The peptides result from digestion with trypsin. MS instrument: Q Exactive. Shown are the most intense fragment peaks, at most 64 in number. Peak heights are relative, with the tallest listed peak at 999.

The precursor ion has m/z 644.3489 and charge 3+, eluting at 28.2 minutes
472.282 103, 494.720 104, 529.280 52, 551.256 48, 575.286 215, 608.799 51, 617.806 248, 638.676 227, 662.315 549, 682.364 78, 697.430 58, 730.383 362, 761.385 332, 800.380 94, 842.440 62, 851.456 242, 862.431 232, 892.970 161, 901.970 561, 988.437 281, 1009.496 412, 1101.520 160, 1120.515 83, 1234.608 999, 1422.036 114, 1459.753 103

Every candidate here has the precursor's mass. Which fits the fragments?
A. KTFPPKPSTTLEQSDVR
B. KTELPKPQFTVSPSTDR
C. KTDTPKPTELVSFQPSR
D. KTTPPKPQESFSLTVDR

Answer: B (KTELPKPQFTVSPSTDR). Counting the matched b and y ions gives 2 for A, 13 for B, 2 for C and 2 for D.

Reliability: 0.99
Interpreted peaks: 472.282 -> b4, 575.286 -> y5, 608.799 -> y11-H2O++, 617.806 -> y11++, 638.676 -> prec-NH3+++, 662.315 -> y6, 697.430 -> b6, 730.383 -> y13++, 761.385 -> y7, 842.440 -> y15-H2O++, 851.456 -> y15++, 862.431 -> y8, 892.970 -> y16-H2O++, 901.970 -> y16++, 1009.496 -> y9, 1120.515 -> y10-NH3, 1234.608 -> y11, 1459.753 -> y13